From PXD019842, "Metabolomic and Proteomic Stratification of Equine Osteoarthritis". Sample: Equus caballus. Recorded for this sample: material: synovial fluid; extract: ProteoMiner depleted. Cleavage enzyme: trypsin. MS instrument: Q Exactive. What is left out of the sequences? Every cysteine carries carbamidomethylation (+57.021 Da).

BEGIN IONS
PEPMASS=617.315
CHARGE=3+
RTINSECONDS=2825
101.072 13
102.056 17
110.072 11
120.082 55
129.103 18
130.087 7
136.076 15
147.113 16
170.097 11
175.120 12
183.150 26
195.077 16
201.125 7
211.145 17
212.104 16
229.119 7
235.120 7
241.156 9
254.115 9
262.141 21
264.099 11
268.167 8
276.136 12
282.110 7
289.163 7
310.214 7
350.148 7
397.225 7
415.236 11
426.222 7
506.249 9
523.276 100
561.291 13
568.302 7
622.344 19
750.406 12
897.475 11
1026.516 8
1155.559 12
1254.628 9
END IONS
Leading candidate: NPSSPIVEEFQVPHNR (99%)
Calculated monoisotopic mass: 1848.9119 Da
Matched intensity: 76%
Bond coverage: 11 of 15
From protein: Complement C1s subcomponent (C1S, A0A9L0SXE9)
Protein positions: 111-126
Protein's organism: Equus caballus
Precursor neutral mass: 1848.923 Da
Residues the ladder does not order: N1-P2, S3-I6
Annotated peaks:
- 101.072: immonium Q
- 102.056: immonium E
- 110.072: immonium H
- 120.082: immonium F
- 175.120: y1
- 183.150: internal-PI-CO
- 195.077: b2-NH3
- 201.125: internal-VE-CO
- 211.145: internal-PI
- 212.104: b2
- 229.119: internal-VE
- 235.120: internal-PH
- 262.141: y4 2+
- 276.136: internal-FQ
- 282.110: b3-NH3
- 289.163: y2
- 310.214: internal-PIV
- 426.222: y3
- 506.249: y4-NH3
- 523.276: y4
- 568.302: internal-PIVEE
- 622.344: y5
- 750.406: y6
- 897.475: y7
- 1026.516: y8
- 1155.559: y9
- 1254.628: y10